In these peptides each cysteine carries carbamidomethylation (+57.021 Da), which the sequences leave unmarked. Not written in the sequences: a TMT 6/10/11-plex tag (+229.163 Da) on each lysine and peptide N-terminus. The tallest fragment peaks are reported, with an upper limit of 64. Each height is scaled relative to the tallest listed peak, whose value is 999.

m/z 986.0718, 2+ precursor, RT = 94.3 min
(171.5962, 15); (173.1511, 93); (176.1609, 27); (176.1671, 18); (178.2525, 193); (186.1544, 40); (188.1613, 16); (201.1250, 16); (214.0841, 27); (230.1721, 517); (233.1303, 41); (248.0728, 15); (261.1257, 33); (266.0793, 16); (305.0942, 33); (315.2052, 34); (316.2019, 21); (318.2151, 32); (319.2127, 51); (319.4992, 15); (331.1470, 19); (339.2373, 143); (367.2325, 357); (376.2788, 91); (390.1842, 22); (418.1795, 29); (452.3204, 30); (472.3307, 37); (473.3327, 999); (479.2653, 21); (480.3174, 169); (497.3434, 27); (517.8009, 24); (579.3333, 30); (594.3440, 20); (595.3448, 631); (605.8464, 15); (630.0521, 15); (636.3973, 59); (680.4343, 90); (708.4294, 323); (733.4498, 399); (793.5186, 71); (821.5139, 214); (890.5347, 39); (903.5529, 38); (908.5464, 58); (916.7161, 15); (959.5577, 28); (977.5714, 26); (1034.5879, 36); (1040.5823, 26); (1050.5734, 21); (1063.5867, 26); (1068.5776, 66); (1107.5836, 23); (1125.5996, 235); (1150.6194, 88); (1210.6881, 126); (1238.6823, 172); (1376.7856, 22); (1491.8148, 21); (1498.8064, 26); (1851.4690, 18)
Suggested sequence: HIDLISCGLPYPK
ID confidence: 99%
Error: +11.4 ppm; Matched intensity: 85%; Measured neutral mass: 1970.129 Da; Order not fixed by the main ion series: none
Labelled peaks: 201.13 -> internal-IS, 230.17 -> tag ion, 233.13 -> internal-PY-CO, 248.07 -> internal-SC, 261.13 -> internal-PY, 305.09 -> internal-SCG, 331.15 -> internal-CGL, 339.24 -> a1+, 367.23 -> b1+, 376.28 -> y1+, 418.18 -> internal-ISCG, 452.32 -> a2+, 473.33 -> y2+, 480.32 -> b2+, 595.34 -> b3+, 636.40 -> y3+, 680.43 -> a4+, 708.43 -> b4+, 733.45 -> y4+, 793.52 -> a5+, 821.51 -> b5+, 890.53 -> b6-H2O+, 903.55 -> y6+, 908.55 -> b6+, 1040.58 -> a7+, 1050.57 -> b7-H2O+, 1063.59 -> y7+, 1068.58 -> b7+, 1107.58 -> b8-H2O+, 1125.60 -> b8+, 1150.62 -> y8+, 1210.69 -> a9+, 1238.68 -> b9+, 1376.79 -> y10+, 1491.81 -> y11+, 1498.81 -> b11+

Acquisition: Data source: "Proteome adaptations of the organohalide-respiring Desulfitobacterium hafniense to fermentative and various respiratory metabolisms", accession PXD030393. The origin of the sample is Desulfitobacterium hafniense DCB-2. Conditions of this sample: strain: DCB-2; material: cells; extract: OFF-Gel peptide fraction; fraction: 09. The sample was digested using trypsin. Fragment spectra were generated by HCD and measured on Orbitrap Fusion Lumos.